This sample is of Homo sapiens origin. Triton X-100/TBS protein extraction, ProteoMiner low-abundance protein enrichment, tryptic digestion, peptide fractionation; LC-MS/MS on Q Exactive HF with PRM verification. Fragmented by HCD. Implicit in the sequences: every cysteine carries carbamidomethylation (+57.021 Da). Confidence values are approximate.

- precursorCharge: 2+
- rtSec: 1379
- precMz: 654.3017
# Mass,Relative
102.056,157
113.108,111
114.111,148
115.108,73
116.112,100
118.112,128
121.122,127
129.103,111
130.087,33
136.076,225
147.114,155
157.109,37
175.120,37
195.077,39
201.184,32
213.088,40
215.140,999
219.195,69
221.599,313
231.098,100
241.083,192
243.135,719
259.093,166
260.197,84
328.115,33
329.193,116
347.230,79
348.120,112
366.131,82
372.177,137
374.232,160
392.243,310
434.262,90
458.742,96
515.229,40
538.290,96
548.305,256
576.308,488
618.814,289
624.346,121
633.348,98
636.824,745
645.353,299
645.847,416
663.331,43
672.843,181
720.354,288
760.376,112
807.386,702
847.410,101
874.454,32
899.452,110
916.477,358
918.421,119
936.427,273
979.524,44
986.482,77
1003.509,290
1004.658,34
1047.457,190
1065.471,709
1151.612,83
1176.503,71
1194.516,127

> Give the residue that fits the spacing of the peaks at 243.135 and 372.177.
Gap 129.042: glutamate (E), residue mass 129.043.

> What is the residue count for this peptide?
12 amino acid residues.

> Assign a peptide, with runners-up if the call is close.
LEEESGDNSSLK (confidence 99%)

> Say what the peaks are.
102.056: E immonium, 129.103: y1-H2O, 130.087: y1-NH3, 147.114: y1, 215.140: a2, 231.098: int(EE-CO), 241.083: int(EE-H2O), 243.135: b2, 259.093: int(EE), 260.197: y2, 347.230: y3, 372.177: b3, 434.262: y4, 548.305: y5, 663.331: y6, 720.354: y7, 807.386: y8, 918.421: y9-H2O, 936.427: y9, 1047.457: y10-H2O, 1065.471: y10, 1176.503: y11-H2O, 1194.516: y11

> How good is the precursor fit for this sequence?
Calculated m/z 654.3017 implies an error of 0.0 ppm.